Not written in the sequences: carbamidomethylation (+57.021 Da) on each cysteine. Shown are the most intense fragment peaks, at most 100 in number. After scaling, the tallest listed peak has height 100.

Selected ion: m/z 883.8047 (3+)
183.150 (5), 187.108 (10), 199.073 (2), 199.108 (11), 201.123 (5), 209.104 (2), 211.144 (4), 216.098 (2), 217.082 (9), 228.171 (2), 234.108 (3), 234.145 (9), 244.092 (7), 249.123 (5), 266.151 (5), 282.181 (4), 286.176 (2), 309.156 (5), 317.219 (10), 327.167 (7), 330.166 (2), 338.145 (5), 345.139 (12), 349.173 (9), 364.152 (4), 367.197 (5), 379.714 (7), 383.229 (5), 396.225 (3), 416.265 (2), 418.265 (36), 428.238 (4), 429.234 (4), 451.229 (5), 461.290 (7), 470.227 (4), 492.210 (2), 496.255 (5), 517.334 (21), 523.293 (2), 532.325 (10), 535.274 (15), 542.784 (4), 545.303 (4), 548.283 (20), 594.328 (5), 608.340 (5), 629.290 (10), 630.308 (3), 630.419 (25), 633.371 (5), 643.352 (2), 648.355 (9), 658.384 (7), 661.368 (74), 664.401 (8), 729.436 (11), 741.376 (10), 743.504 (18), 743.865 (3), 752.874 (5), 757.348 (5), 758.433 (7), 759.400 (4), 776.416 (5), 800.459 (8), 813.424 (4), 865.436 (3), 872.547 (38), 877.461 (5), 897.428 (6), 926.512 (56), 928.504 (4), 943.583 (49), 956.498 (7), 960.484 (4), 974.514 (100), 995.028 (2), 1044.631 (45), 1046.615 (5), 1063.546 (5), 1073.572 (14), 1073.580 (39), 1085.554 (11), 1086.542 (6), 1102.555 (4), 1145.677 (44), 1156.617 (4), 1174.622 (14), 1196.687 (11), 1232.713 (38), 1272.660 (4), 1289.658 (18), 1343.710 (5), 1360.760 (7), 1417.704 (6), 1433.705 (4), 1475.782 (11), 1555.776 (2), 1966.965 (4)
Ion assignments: 317.219 y3 +GIK, 418.265 y4 +T, 517.334 y5 +V, 630.419 y6 +L, 743.504 y7 +I, 872.547 y8 +E, 943.583 y9 +A, 1044.631 y10 +T, 1145.677 y11 +T, 1232.713 y12 +S, 1360.760 y13 +Q, 1475.782 y14 +D, 995.028 y19++, 211.144 b2 +LP, 461.290 b4 +IH, 532.325 b5 +A, 661.368 b6 +E, 379.714 b7++ +P, 428.238 b8++ +P, 926.512 b9 +A, 1073.580 b10 +F, 1174.622 b11 +T, 1289.658 b12 +D, 1417.704 b13 +Q, 752.874 b14++ +S, 201.123 y4-NH3++, 608.340 y12-NH3++, 643.352 b6-H2O, 1156.617 b11-H2O, 743.865 b14-H2O++, 183.150 a2, 633.371 a6, 199.073 internal TD-H2O, 209.104 internal HA, 216.098 internal QS, 217.082 internal TD, 244.092 internal DQ, 249.123 internal FT, 266.151 internal PPA, 338.145 internal HAE, 345.139 internal TDQ, 364.152 internal FTD, 451.229 internal IHAE, 492.210 internal FTDQ, 548.283 internal PIHAE, 629.290 internal PPAFTD
Possible identities:
1) LPIHAEPPAFTDQSTTAEILVTGIK [good]
Mods: none | Monoisotopic mass: 2648.4061 Da | Precursor mass error: -5.2 ppm | Explained intensity: 63% | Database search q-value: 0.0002 | Taxon: Verticillium dahliae | Residues whose order the peaks leave open: L1-P2, I3-H4, G23-K25

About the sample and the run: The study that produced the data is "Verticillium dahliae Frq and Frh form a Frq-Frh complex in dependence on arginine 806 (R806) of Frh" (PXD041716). The sample analysed here came from Verticillium dahliae JR2. The sample: strain: JR2; material: mycelium; medium: simulated xylem medium; time: 2 days; extract: GFP pull-down eluate. Digestion protease: trypsin. Mass spectrometer used: Q Exactive HF. The software merged each recognised isotope cluster into one peak at charge 1.